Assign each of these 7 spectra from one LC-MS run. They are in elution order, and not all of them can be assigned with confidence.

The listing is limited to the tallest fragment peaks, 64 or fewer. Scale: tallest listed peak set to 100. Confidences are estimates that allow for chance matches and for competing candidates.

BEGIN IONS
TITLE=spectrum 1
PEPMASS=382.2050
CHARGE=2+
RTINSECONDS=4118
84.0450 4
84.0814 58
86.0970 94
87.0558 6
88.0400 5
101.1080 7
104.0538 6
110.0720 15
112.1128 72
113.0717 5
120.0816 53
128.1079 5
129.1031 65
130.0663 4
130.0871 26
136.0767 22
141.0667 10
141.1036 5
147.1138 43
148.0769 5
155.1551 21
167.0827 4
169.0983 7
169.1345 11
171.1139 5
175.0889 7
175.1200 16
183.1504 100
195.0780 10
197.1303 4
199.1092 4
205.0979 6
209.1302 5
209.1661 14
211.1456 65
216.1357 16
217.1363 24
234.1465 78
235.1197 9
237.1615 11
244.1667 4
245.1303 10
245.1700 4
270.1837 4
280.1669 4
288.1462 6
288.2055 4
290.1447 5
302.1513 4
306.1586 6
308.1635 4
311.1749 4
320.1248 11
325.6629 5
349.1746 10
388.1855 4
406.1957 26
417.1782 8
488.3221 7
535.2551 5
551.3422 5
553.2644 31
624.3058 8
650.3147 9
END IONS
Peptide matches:
1. [Delta:H(2)C(2)]-IAFGDSK: good, 85%
2. another sequence or form: speculative, 15%
Precursor mass error: +5.6 ppm | Cleavages seen: 6 of 6
Peak assignments: imm K-NH3 = 84.0814, imm L/I = 86.0970, imm D = 88.0400, imm K = 101.1080, a1 = 112.1128, imm F = 120.0816, y1-H2O = 129.1031, y1-NH3 = 130.0871, y1 = 147.1138, a2 = 183.1504, int(FG) = 205.0979, b2 = 211.1456, y2-H2O = 216.1357, y2 = 234.1465, int(FGD) = 320.1248, y3 = 349.1746, y4-H2O = 388.1855, y4 = 406.1957, y5-H2O = 535.2551, y5 = 553.2644, y6 = 624.3058

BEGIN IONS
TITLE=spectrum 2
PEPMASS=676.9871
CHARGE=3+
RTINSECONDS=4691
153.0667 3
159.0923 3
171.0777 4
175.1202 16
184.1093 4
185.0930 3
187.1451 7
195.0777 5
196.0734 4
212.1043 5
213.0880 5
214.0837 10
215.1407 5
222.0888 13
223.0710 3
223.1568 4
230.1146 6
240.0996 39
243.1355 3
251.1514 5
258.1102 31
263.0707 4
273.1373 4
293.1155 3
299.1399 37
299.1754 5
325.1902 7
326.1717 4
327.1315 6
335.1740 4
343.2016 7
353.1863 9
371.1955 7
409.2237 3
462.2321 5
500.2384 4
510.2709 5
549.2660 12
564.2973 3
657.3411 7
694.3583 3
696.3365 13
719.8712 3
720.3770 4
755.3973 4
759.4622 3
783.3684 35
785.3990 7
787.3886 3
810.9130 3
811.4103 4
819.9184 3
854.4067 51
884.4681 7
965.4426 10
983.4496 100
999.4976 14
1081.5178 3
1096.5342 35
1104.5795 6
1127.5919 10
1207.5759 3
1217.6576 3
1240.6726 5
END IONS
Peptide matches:
1. YYEAN[Deamidated]M[Oxidation]IKDVQFTYAR: good, 95%
Precursor mass error: +4.7 ppm | Cleavages seen: 12 of 15
Peak assignments: y1 = 175.1202, a2 = 299.1399, b2 = 327.1315, int(KDV) = 343.2016, y3 = 409.2237, y4 = 510.2709, y9++ = 564.2973, y5 = 657.3411, y11++ = 694.3583, y13-CH4SO++ = 755.3973, y6 = 785.3990, y13++ = 787.3886, y7 = 884.4681, y8 = 999.4976, y9 = 1127.5919, y10 = 1240.6726

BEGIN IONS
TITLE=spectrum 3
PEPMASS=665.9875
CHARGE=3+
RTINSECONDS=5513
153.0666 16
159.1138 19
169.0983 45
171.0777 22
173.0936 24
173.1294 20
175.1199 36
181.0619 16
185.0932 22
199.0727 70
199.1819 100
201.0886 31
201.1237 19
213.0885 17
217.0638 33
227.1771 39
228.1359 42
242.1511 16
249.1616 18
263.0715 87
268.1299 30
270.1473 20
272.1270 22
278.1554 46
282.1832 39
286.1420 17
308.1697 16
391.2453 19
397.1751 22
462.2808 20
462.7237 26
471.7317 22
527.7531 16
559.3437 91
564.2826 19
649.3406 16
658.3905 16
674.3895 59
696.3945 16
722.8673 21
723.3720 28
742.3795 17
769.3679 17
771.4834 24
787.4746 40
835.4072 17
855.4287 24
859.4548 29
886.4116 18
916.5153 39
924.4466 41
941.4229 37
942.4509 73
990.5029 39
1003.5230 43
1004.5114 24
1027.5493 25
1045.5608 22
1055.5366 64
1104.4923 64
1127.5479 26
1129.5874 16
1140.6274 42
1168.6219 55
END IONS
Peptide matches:
1. M[Oxidation]DTSVFGLHMYHPALMK picked at isotope +2: firm, 99%
Cleavages seen: 10 of 16
Peak assignments: b2-CH4SO = 199.0727, b2 = 263.0715, y2 = 278.1554, y3 = 391.2453, y4 = 462.2808, y9++ = 564.2826, y11++ = 649.3406, y6 = 696.3945, y12++ = 722.8673, y12++ iso1 = 723.3720, y7 = 859.4548, y8 = 990.5029, y9 = 1127.5479

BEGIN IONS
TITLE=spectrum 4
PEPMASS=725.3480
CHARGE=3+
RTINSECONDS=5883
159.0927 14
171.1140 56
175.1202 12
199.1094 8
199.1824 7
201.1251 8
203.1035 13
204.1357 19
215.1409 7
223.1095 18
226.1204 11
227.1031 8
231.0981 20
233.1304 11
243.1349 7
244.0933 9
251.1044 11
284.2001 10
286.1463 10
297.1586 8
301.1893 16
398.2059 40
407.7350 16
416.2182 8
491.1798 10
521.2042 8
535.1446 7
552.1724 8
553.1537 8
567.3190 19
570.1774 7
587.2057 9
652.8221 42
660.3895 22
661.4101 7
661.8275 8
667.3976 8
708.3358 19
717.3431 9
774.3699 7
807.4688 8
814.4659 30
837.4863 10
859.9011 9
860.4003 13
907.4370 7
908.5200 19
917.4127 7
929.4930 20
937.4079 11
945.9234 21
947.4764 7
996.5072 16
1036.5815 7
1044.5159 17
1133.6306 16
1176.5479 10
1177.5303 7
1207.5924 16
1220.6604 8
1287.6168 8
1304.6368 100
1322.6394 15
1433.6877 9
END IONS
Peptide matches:
1. GLLGDGNNEPYDDFRLPN[Ammonia-loss]GK: fair, 75%
2. another sequence or form: speculative, 25%
Peak assignments: b2 = 171.1140, int(EP-CO) = 199.1094, y2 = 204.1357, int(EP) = 227.1031, int(NE) = 244.0933, b3 = 284.2001, y4 = 398.2059, y7++ = 407.7350, int(PYDD) = 491.1798, y11++ = 652.8221, y6 = 667.3976, y12-H2O++ = 708.3358, y12++ = 717.3431, y13++ = 774.3699, y7 = 814.4659, y15++ = 859.9011, y15++ iso1 = 860.4003, y16++ = 917.4127, y8 = 929.4930, y17-NH3++ = 937.4079, y17++ = 945.9234, y9 = 1044.5159, y10 = 1207.5924, y11-NH3 = 1287.6168, y11 = 1304.6368, y12 = 1433.6877

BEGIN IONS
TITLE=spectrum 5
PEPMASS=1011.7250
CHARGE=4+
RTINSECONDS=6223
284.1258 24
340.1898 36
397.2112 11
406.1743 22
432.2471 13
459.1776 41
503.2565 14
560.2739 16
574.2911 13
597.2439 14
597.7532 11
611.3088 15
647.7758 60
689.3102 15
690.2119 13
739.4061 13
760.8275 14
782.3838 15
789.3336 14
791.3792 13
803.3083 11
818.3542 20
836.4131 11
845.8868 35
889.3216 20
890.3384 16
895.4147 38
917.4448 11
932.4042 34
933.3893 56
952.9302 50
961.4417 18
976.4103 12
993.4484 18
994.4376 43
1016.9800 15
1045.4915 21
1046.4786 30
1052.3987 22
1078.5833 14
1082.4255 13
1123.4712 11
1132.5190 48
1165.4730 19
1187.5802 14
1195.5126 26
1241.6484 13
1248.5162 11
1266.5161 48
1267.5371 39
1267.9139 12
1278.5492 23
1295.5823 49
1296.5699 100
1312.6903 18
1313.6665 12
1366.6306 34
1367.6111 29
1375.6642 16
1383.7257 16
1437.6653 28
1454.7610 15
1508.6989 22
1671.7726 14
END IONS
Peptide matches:
1. M[Oxidation]SGEQ[Ammonia-loss]RDDYLTPEGLVDKPELYAAAYSLNEENSDPK: speculative, 35%
2. another sequence or form: fair, 65%
Peak assignments: int(PEG) = 284.1258, int(PEL) = 340.1898, int(PEGL) = 397.2112, int(PELY) = 503.2565, y5 = 560.2739, int(PELYA) = 574.2911, b10++ = 597.7532, int(PEGLVD) = 611.3088, y6 = 689.3102, b7 = 803.3083, y7 = 818.3542, y8 = 932.4042, y9 = 1045.4915, y10 = 1132.5190, y11-NH3 = 1278.5492, y11 = 1295.5823, y12 = 1366.6306, y13 = 1437.6653, y14 = 1508.6989, y15 = 1671.7726

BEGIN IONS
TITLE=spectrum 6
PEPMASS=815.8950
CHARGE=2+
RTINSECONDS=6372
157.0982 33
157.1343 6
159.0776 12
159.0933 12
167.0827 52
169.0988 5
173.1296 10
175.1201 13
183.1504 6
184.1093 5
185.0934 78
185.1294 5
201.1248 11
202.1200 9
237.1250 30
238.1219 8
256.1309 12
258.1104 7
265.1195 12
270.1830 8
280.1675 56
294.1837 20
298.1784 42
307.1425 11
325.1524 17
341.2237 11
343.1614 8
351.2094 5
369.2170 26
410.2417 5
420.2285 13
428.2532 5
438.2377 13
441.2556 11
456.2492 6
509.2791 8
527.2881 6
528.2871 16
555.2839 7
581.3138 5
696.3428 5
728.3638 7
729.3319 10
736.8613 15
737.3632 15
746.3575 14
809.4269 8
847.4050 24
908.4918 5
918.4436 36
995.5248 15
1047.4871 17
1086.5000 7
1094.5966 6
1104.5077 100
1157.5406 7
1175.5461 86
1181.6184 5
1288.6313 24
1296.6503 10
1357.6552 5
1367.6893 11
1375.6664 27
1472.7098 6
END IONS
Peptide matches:
1. SAPSLAGEATW[Dioxidation]SFFK: good, 90%
Precursor mass error: +4.9 ppm | Cleavages seen: 12 of 14
Peak assignments: int(PS-CO) = 157.0982, int(LA-CO) = 157.1343, b2 = 159.0776, imm W = 159.0933, int(PS-H2O) = 167.0827, int(AP) = 169.0988, int(SL-CO) = 173.1296, int(PS) = 185.0934, int(LA) = 185.1294, int(SL) = 201.1248, b3-H2O = 238.1219, b3 = 256.1309, int(AGE) = 258.1104, int(PSL-H2O) = 280.1675, y2 = 294.1837, int(PSL) = 298.1784, b4-H2O = 325.1524, b4 = 343.1614, int(APSL) = 369.2170, a5 = 428.2532, b5-H2O = 438.2377, y3 = 441.2556, b5 = 456.2492, b6-H2O = 509.2791, b6 = 527.2881, y4 = 528.2871, int(PSLAGE) = 555.2839, y5-NH3 = 729.3319, y13++ = 736.8613, y13++ iso1 = 737.3632, y5 = 746.3575, y6 = 847.4050, y7 = 918.4436, y8 = 1047.4871, y9-H2O = 1086.5000, y9 = 1104.5077, y10-H2O = 1157.5406, y10 = 1175.5461, y11 = 1288.6313, y12-H2O = 1357.6552, y12 = 1375.6664, y13 = 1472.7098

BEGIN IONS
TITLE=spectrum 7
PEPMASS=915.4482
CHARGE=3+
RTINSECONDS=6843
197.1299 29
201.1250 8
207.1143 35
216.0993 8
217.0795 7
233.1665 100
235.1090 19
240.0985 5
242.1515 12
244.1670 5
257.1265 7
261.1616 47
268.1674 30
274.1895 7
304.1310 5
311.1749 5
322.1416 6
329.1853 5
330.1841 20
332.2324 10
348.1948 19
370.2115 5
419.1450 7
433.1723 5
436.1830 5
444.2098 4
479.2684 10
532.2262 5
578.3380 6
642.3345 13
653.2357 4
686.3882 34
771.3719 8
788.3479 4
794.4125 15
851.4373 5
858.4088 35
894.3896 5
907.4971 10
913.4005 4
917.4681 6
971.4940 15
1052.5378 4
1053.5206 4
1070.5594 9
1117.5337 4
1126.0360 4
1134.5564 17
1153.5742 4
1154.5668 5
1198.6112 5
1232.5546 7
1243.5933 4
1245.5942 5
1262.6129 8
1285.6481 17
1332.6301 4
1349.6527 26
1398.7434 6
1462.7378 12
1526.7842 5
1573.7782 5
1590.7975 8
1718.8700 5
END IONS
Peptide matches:
1. LFSFSESDLQQLSQYISEYM[Oxidation]K[Carbamidomethyl]K: fair, 70%
2. LFSFSESDLQQLSQYISEYM[Oxidation]KK[Carbamidomethyl]: speculative, 5%
3. another sequence or form: speculative, 25%
Same sequence; the site is what is uncertain.
Peak assignments (best match): int(LS) = 201.1250, int(FS-CO) = 207.1143, int(SQ) = 216.0993, a2 = 233.1665, int(FS) = 235.1090, int(LQ) = 242.1515, int(QQ) = 257.1265, b2 = 261.1616, int(SFS-H2O) = 304.1310, int(QLS-H2O) = 311.1749, int(SFS) = 322.1416, int(QLS) = 329.1853, b3-H2O = 330.1841, y2 = 332.2324, b3 = 348.1948, int(LQQ) = 370.2115, int(SESD) = 419.1450, int(SDLQ) = 444.2098, y3 = 479.2684, y4-CH4SO = 578.3380, y4 = 642.3345, y5 = 771.3719, y6-CH4SO = 794.4125, y6 = 858.4088, y7-CH4SO = 907.4971, b8 = 913.4005, y7 = 971.4940, y8-CH4SO = 1070.5594, y8-NH3 = 1117.5337, y8 = 1134.5564, y9-NH3 = 1245.5942, y9 = 1262.6129, y10-CH4SO = 1285.6481, y10-NH3 = 1332.6301, y10 = 1349.6527, y11-CH4SO = 1398.7434, y11 = 1462.7378, y12-NH3 = 1573.7782, y12 = 1590.7975, y13 = 1718.8700

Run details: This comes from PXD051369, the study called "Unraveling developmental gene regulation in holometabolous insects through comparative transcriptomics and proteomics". Species of origin: Bombyx mori. Sample conditions: material: whole animal; time: egg, freshly laid (white); stage: egg. Digest: trypsin. The mass spectrometer used was Orbitrap Exploris 480, with HCD as the fragmentation method.